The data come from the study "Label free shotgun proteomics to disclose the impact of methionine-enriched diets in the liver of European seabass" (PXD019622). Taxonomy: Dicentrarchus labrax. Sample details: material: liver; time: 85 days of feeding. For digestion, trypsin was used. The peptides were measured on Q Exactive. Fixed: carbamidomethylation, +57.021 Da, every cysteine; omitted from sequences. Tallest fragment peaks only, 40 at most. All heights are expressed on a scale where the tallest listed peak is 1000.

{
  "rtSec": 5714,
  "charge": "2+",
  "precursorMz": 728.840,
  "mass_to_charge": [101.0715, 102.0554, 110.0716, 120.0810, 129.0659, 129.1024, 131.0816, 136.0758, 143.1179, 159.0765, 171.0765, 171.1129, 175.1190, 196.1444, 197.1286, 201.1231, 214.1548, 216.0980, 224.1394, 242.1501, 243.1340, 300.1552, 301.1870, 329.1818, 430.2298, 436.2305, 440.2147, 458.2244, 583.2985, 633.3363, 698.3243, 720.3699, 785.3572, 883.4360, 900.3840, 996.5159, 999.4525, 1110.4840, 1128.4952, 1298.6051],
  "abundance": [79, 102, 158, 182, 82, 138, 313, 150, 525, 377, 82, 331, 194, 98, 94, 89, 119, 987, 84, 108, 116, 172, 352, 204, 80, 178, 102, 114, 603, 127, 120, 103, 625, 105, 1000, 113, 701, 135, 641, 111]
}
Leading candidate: SAGLEVDSDFGGFR (confidence 0.99)
Modifications: none
Elemental formula: C63H93N17O23
Monoisotopic mass: 1455.6630 Da
Matched intensity: 85%
Precursor neutral mass: 1455.665 Da
Order not fixed by the main ion series: S1-A2, G11-F13
Ions assigned: 101.0715 is internal AG-CO | 102.0554 is immonium E | 120.0810 is immonium F | 129.0659 is internal AG | 131.0816 is a2 | 143.1179 is internal GL-CO | 159.0765 is b2 | 171.1129 is internal GL | 175.1190 is y1 | 216.0980 is b3 | 242.1501 is internal AGL | 243.1340 is internal LE | 300.1552 is internal GLE | 301.1870 is a4 | 329.1818 is b4 | 430.2298 is a5 | 436.2305 is y4 | 440.2147 is b5-H2O | 458.2244 is b5 | 583.2985 is y5 | 698.3243 is y6 | 785.3572 is y7 | 900.3840 is y8 | 999.4525 is y9 | 1110.4840 is y10-H2O | 1128.4952 is y10 | 1298.6051 is y12